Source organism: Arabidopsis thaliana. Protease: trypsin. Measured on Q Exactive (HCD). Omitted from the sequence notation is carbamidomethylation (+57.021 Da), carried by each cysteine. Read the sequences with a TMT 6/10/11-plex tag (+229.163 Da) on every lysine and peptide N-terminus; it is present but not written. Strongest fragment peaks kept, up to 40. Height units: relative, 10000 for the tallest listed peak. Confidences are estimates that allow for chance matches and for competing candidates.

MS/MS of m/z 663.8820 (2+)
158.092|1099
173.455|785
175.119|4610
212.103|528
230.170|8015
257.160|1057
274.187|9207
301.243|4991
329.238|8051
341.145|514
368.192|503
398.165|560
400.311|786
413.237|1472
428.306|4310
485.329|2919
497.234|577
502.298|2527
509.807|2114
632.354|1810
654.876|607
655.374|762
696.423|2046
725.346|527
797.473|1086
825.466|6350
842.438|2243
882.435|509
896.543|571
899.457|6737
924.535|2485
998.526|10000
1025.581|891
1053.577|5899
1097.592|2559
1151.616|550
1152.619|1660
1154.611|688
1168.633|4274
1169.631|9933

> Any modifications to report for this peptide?
No, none to report.

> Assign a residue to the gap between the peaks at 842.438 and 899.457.
Difference 57.019, in line with glycine (G) (residue mass 57.021).

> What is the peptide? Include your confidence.
  VVGPNEVEVR: secure

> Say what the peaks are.
y1-NH3 at 158.09, y1 at 175.12, int(PN) at 212.10, cleaved tag at 230.17, y2-NH3 at 257.16, y2 at 274.19, a1 at 301.24, b1 at 329.24, int(PNE) at 341.15, int(VGPN) at 368.19, int(GPNE) at 398.17, a2 at 400.31, b2 at 428.31, b3 at 485.33, y4 at 502.30, precursor-H2O++ at 654.88, precursor-NH3++ at 655.37, b5 at 696.42, a6 at 797.47, b6 at 825.47, y7 at 842.44, y8-NH3 at 882.44, a7 at 896.54, y8 at 899.46, b7 at 924.54, y9 at 998.53, a8 at 1025.58, b8 at 1053.58

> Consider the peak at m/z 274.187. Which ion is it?
Assignment for m/z 274.187: y2, i.e. the last 2 residues (VR), charge 1+.